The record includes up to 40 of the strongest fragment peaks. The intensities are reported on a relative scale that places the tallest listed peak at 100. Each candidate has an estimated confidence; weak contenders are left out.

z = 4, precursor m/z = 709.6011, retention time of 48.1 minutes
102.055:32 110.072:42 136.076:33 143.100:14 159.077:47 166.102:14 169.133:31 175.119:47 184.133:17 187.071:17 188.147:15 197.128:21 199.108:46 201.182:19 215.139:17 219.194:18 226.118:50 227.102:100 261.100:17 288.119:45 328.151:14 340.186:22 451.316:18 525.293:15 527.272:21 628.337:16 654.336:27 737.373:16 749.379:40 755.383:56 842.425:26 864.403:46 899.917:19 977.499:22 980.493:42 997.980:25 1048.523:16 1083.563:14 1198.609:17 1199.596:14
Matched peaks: 175.119 (y1 +R) | 527.272 (y4 +SHQ) | 842.425 (y7 +AML) | 1083.563 (y9 +QI) | 1198.609 (y10 +D) | 899.917 (y16^2) | 997.980 (y18^2 +PV) | 159.077 (b2 +TG) | 288.119 (b3 +E) | 328.151 (TPE internal) | 340.186 (PEL internal) | 102.055 (imm(E)) | 110.072 (imm(H))
Peptide call: TGELTPELPVSGSTMHDQIAMLSHQR
Estimated confidence: probable, 90%
Modified residues: none
Elemental formula: C119H195N35O41S2
Mass error: +2.2 ppm
Matched intensity: 33%
Bonds covered: 9 of 25
Observed mass: 2834.375 Da
Residues the ladder does not order: T1-G2, L4-L8, P9-V10, S11-H16, Q18-I19, A20-L22, S23-Q25

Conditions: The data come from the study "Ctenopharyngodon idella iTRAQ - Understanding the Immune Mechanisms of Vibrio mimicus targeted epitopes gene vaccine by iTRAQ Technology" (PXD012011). The sample under study is from Ctenopharyngodon idella. Digest: trypsin. Spectra from Q Exactive.